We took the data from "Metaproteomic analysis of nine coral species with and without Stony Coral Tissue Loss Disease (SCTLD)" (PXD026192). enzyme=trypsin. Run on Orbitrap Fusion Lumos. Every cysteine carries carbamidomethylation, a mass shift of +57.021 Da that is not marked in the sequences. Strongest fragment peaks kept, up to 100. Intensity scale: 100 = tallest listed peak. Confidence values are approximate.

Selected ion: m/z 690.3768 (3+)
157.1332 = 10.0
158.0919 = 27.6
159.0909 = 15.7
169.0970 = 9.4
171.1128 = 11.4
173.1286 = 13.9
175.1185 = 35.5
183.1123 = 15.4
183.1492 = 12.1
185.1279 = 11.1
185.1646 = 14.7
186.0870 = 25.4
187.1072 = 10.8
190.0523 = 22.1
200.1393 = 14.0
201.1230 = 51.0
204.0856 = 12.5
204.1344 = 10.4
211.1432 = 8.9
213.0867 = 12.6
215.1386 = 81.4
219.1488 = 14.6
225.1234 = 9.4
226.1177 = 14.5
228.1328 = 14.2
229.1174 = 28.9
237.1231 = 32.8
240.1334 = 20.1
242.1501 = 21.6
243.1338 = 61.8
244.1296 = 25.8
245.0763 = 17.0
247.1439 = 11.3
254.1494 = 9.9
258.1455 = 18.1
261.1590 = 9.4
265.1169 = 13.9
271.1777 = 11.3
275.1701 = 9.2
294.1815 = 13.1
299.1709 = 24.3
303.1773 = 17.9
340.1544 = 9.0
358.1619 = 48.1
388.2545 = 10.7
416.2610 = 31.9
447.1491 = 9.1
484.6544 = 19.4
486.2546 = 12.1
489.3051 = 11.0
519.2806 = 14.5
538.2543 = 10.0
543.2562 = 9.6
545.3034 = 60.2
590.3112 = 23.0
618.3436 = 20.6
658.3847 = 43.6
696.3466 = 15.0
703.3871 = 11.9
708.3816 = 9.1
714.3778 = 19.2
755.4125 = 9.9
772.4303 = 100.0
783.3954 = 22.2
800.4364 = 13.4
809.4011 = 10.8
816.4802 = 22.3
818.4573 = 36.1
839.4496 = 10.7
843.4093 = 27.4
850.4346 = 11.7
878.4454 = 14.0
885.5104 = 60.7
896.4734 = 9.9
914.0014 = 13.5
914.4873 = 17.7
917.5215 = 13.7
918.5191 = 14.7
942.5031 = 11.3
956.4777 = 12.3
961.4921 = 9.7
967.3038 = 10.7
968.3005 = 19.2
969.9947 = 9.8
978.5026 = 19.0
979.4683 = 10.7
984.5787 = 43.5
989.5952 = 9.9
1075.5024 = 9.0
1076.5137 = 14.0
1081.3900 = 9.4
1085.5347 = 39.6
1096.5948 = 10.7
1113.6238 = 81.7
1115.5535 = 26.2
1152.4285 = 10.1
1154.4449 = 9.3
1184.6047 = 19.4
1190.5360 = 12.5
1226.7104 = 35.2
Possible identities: {"IEDLEDKIEVLNLELQR": 0.99}
Formula: C90H153N23O32; Theoretical neutral mass: 2068.1052 Da; Precursor error: +1.6 ppm; Explained intensity: 51%; Precursor neutral mass: 2068.109 Da
Ion assignments: 175.1185 = y_1 | 303.1773 = y_2 | 416.2610 = y_3 | 545.3034 = y_4 | 658.3847 = y_5 | 772.4303 = y_6 | 885.5104 = y_7 | 984.5787 = y_8 | 1113.6238 = y_9 | 1226.7104 = y_10 | 914.0014 = y_15 2+ | 243.1338 = b_2 | 358.1619 = b_3 | 843.4093 = b_7 | 1085.5347 = b_9 | 1184.6047 = b_10 | 158.0919 = y_1-NH3 | 1096.5948 = y_9-NH3 | 969.9947 = y_16-NH3 2+ | 225.1234 = b_2-H2O | 215.1386 = a_2 | 200.1393 = internal LN-CO | 201.1230 = internal DL-CO | 228.1328 = internal LN | 229.1174 = internal DL | 242.1501 = internal LQ | 244.1296 = internal DK | 245.0763 = internal ED | 486.2546 = internal LEDK